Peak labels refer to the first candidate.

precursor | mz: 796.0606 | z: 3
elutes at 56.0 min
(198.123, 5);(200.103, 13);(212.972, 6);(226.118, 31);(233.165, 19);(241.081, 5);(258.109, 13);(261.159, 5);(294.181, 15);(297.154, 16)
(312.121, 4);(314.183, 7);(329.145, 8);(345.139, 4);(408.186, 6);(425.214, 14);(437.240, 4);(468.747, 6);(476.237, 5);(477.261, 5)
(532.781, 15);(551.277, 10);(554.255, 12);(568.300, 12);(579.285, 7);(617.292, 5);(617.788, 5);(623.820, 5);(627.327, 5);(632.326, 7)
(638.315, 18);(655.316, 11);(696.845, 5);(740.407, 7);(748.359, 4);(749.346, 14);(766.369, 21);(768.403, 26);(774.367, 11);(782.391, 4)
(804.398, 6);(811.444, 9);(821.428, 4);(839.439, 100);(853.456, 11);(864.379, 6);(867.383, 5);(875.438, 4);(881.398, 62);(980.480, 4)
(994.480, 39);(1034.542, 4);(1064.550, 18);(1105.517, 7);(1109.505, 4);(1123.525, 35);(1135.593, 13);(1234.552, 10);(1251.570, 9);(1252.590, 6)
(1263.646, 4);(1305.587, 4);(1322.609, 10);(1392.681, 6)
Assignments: 198.123 is internal PQ-CO; 200.103 is internal QA; 226.118 is internal PQ; 233.165 is a2; 258.109 is internal QE; 261.159 is b2; 294.181 is y2; 297.154 is internal APQ; 329.145 is internal AQE; 345.139 is internal SNE[Methyl]; 425.214 is internal PQAQ; 437.240 is y3; 468.747 is b8(2+); 532.781 is b9(2+); 551.277 is y4; 554.255 is internal PQAQE; 568.300 is b10(2+); 617.292 is y10-H2O(2+); 617.788 is y10-NH3(2+); 623.820 is b11-NH3(2+); 627.327 is a5; 632.326 is b11(2+); 638.315 is y5; 655.316 is b5; 696.845 is b12(2+); 740.407 is a6; 748.359 is y6-H2O; 749.346 is y6-NH3; 766.369 is y6; 768.403 is b6; 774.367 is y13(2+); 811.444 is a7; 821.428 is b7-H2O; 839.439 is b7; 864.379 is y7-NH3; 881.398 is y7; 994.480 is y8; 1064.550 is b9; 1105.517 is y9-H2O; 1123.525 is y9; 1135.593 is b10; 1234.552 is y10-NH3; 1251.570 is y10; 1263.646 is b11; 1305.587 is y11-NH3; 1322.609 is y11; 1392.681 is b12
First choice: FLQEHLAPQAQEIDQSNE[Methyl]FK
Confidence: 90%
Mods: methylation on E18 | Backbone bonds with an ion: 15 of 19 | Species: Bos taurus | Neutral mass: 2385.160 Da

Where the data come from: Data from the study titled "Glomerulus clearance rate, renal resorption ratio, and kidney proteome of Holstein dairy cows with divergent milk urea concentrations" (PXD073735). The sample is from Bos taurus. Conditions of this sample: strain: German Holstein; material: kidney cortex and medulla; medium: total mixed ration, 15% crude protein. The protease here was trypsin. Source instrument: Q Exactive HF.